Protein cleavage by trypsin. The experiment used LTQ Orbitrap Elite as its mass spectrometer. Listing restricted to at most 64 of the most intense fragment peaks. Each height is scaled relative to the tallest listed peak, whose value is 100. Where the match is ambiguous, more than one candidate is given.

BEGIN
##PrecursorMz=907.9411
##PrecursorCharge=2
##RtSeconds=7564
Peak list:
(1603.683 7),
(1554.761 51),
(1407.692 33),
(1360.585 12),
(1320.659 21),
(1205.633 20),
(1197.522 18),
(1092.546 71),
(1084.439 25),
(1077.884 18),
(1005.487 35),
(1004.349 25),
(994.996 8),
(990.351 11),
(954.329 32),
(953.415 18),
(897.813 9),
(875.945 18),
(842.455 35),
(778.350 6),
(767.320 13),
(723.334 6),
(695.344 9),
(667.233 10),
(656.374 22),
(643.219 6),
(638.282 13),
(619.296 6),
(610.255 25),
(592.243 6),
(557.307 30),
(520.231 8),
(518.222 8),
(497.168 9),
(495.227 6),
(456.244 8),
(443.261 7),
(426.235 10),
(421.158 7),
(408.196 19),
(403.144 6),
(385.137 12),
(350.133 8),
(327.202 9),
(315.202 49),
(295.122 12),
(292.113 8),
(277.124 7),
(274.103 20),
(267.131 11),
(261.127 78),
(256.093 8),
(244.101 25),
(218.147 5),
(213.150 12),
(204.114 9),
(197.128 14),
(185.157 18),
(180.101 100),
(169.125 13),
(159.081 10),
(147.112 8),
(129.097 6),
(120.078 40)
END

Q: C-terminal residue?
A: Lysine, written K.

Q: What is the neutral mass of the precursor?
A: 1813.868 Da, found by subtracting 1.00728 from the m/z and multiplying the difference by 2.

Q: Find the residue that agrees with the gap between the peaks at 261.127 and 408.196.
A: Observed difference: 147.069. Matching residue: phenylalanine (F). Residue mass: 147.068.

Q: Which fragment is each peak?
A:
m/z 147.11: y1
m/z 218.15: y2
m/z 315.20: y3
m/z 443.26: y4
m/z 557.31: y5
m/z 656.37: y6
m/z 842.46: y7
m/z 1092.55: y9
m/z 1205.63: y10
m/z 1320.66: y11
m/z 1407.69: y12
m/z 1554.76: y13
m/z 261.13: b2
m/z 408.20: b3
m/z 495.23: b4
m/z 610.26: b5
m/z 723.33: b6
m/z 426.24: y4-NH3
m/z 695.34: y12-H2O(2+)
m/z 197.13: b2-CH4SO
m/z 592.24: b5-H2O
m/z 875.95: precursor-CH4SO(2+)
m/z 350.13: internal FSD
m/z 497.17: internal M[+15.9949]FSD

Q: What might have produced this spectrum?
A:
  LM[+15.9949]FSDISYWVNQPAK	0.99